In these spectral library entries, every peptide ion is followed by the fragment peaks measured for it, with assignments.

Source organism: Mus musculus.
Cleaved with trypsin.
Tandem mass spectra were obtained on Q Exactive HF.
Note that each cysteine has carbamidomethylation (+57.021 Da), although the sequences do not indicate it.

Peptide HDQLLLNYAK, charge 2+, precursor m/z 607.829
[101.07, 3] [imm. Q]
[101.92, 2]
[108.16, 3]
[110.07, 100] [imm. H]
[114.95, 3]
[120.08, 15]
[129.07, 3]
[129.10, 36] [y1-H2O]
[130.05, 5]
[130.09, 18] [y1-NH3]
[136.08, 74] [imm. Y]
[136.09, 4]
[147.11, 25] [y1]
[148.06, 15]
[165.05, 3]
[171.15, 5]
[173.13, 5]
[175.12, 26]
[178.05, 3]
[181.11, 12]
[182.08, 4]
[183.15, 5]
[185.06, 4]
[199.14, 3]
[199.18, 4] [LL-CO internal]
[201.12, 11] [y2-NH3]
[215.14, 3]
[218.15, 17] [y2]
[219.11, 3]
[227.18, 3] [LL internal]
[228.13, 6] [LN internal]
[230.08, 6]
[235.08, 5] [b2-H2O]
[244.09, 12] [DQ internal]
[249.16, 3]
[250.12, 5]
[251.07, 6]
[251.10, 88]
[253.09, 35] [b2]
[263.09, 5]
[279.10, 24]
[302.11, 14]
[326.17, 4]
[331.11, 15]
[357.17, 13] [DQL internal]
[363.14, 14] [b3-H2O]
[381.15, 12] [b3]
[381.21, 6] [y3]
[399.27, 5]
[466.24, 7] [a4]
[478.22, 4] [y4-NH3]
[494.23, 28] [b4]
[496.26, 3]
[551.33, 29]
[579.32, 4]
[721.41, 8] [y6]
[737.39, 7]
[824.43, 58]
[825.42, 16]
[834.44, 14] [b7]
[862.29, 5]
[937.51, 8]
Certainty: very strong, 99%

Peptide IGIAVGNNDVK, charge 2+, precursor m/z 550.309
[101.07, 16]
[102.06, 9]
[110.07, 54]
[115.09, 15]
[120.08, 84]
[129.10, 100] [y1-H2O]
[130.05, 18]
[130.09, 30] [y1-NH3]
[131.12, 19]
[133.09, 36]
[136.08, 53]
[143.12, 48] [a2]
[147.11, 50] [y1]
[148.06, 35]
[157.13, 30]
[158.09, 20]
[171.11, 58] [b2]
[173.13, 32]
[175.12, 54]
[178.05, 38]
[183.11, 16]
[185.13, 38]
[185.16, 10]
[197.13, 28]
[199.11, 11]
[199.18, 43]
[200.14, 24]
[201.12, 29]
[210.03, 19]
[212.10, 23]
[212.14, 50]
[215.14, 29]
[219.11, 29]
[227.17, 19]
[239.18, 10]
[242.15, 45] [GIA internal]
[243.13, 30]
[246.18, 31] [y2]
[266.15, 47]
[269.16, 10]
[281.07, 32]
[283.18, 10]
[284.20, 24] [b3]
[290.15, 23]
[312.18, 10]
[341.22, 9] [GIAV internal]
[363.20, 10]
[380.23, 32]
[401.14, 31] [GNND internal]
[475.25, 12] [y4]
[477.28, 77]
[483.19, 11]
[486.27, 9]
[500.21, 11]
[509.28, 13]
[512.30, 23]
[520.29, 13]
[533.32, 22]
[534.31, 46]
[553.24, 14]
[630.34, 12]
[646.31, 80] [y6]
[745.38, 56] [y7]
[816.42, 73] [y8]
Certainty: very strong, 99%

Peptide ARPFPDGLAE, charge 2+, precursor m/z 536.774
[101.07, 9]
[102.06, 11] [imm. E]
[110.07, 12]
[115.09, 3]
[116.98, 8]
[120.08, 35] [imm. F]
[129.10, 21]
[130.05, 21] [y1-H2O]
[130.09, 4]
[133.09, 22]
[136.08, 16]
[143.12, 5]
[147.11, 5]
[148.06, 72] [y1]
[157.13, 3]
[158.09, 3]
[173.13, 22]
[175.12, 17]
[178.05, 4]
[183.11, 4]
[183.15, 10]
[185.16, 12]
[187.14, 4]
[199.07, 4]
[199.18, 8]
[200.10, 9]
[201.09, 4] [y2-H2O]
[201.12, 14]
[211.12, 24] [b2-NH3]
[211.14, 4]
[212.10, 3]
[213.09, 5] [PD internal]
[213.16, 5]
[215.14, 3]
[215.58, 11]
[215.60, 4]
[217.13, 9]
[219.10, 30] [y2]
[228.15, 11] [b2]
[229.12, 3]
[233.16, 3]
[241.08, 3]
[242.15, 9] [GLA internal]
[248.16, 3]
[258.11, 10]
[258.14, 3]
[270.11, 5] [PDG internal]
[308.17, 4] [b3-NH3]
[315.18, 3]
[337.19, 4]
[444.27, 6] [a4]
[472.27, 15] [b4]
[545.33, 3]
[610.32, 4]
[612.36, 4]
[674.35, 7]
[684.35, 55] [b6]
[710.39, 4]
[713.37, 8] [a7]
[741.37, 100] [b7]
[755.47, 13]
[826.46, 79] [a8]
[854.45, 28] [b8]
[897.50, 14]
Certainty: very strong, 99%

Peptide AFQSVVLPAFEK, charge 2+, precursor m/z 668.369
[101.07, 25] [imm. Q]
[110.07, 11]
[120.08, 100] [imm. F]
[129.10, 21] [y1-H2O]
[130.05, 7]
[130.09, 9] [y1-NH3]
[136.08, 22]
[141.10, 8]
[143.12, 17]
[147.11, 17] [y1]
[148.06, 20]
[155.12, 6]
[157.13, 31]
[161.07, 13]
[165.10, 10]
[166.09, 41]
[169.10, 14]
[171.11, 7]
[171.15, 6]
[173.13, 7]
[175.12, 16]
[183.11, 8]
[185.13, 13]
[185.17, 6]
[187.11, 8]
[191.12, 32] [a2]
[195.08, 15]
[197.13, 8]
[198.09, 8]
[199.18, 10]
[201.12, 10]
[216.10, 8]
[218.15, 8]
[219.11, 14] [b2]
[229.15, 15]
[230.08, 15]
[233.16, 7]
[240.13, 9]
[242.15, 9]
[245.11, 9]
[247.11, 15]
[258.15, 8] [y2-H2O]
[276.10, 7]
[276.13, 16]
[286.18, 4] [SVV internal]
[288.12, 11]
[299.14, 7]
[311.17, 7]
[316.17, 14] [PAF internal]
[333.15, 4]
[341.22, 10]
[347.17, 4] [b3]
[375.17, 4]
[411.18, 8]
[423.23, 15] [y3]
[445.21, 15] [PAFE internal]
[591.32, 62] [y5]
[663.37, 14]
[704.39, 13] [y6]
[724.40, 22]
[803.47, 6] [y7]
[837.48, 27]
[847.50, 10]
[936.56, 5]
Certainty: very strong, 99%

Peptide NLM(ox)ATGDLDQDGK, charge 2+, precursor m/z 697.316
[101.07, 7] [imm. Q]
[110.07, 9]
[120.08, 10]
[127.09, 7]
[129.10, 38] [y1-H2O]
[130.09, 9] [y1-NH3]
[136.08, 17]
[141.10, 10]
[147.11, 12] [y1]
[148.06, 9]
[152.07, 10]
[155.08, 9]
[155.12, 18]
[157.13, 10]
[175.12, 12]
[178.05, 10]
[180.10, 18]
[183.11, 28]
[187.11, 7] [y2-NH3]
[191.08, 17] [M(ox)A-CO internal]
[197.13, 8]
[200.14, 100] [a2]
[201.12, 10] [DL-CO internal]
[204.13, 39] [y2]
[211.11, 8] [b2-NH3]
[215.12, 10]
[216.10, 12] [DQ-CO internal]
[219.08, 26] [M(ox)A internal]
[226.08, 4]
[228.13, 31] [b2]
[229.12, 7] [DL internal]
[235.12, 17]
[243.12, 7]
[244.09, 12] [DQ internal]
[252.13, 8]
[266.15, 8]
[274.10, 14] [TGD internal]
[276.16, 7]
[293.16, 7]
[295.09, 4]
[301.15, 8] [y3-H2O]
[302.07, 10]
[311.17, 28] [b3-CH4SO]
[319.16, 32] [y3]
[320.13, 4] [M(ox)AT internal]
[350.14, 4]
[358.15, 7] [b3-NH3]
[375.17, 29] [b3]
[423.23, 4]
[429.21, 20] [y4-H2O]
[430.19, 39] [y4-NH3]
[447.22, 24] [y4]
[502.22, 11]
[562.25, 34] [y5]
[581.32, 11]
[644.26, 4]
[675.33, 53] [y6]
[790.36, 13] [y7]
[847.38, 52] [y8]
[930.42, 6] [y9-H2O]
[948.43, 52] [y9]
[1001.45, 13] [y10-H2O]
[1019.47, 44] [y10]
[1102.50, 14] [y11-CH4SO]
Certainty: very strong, 99%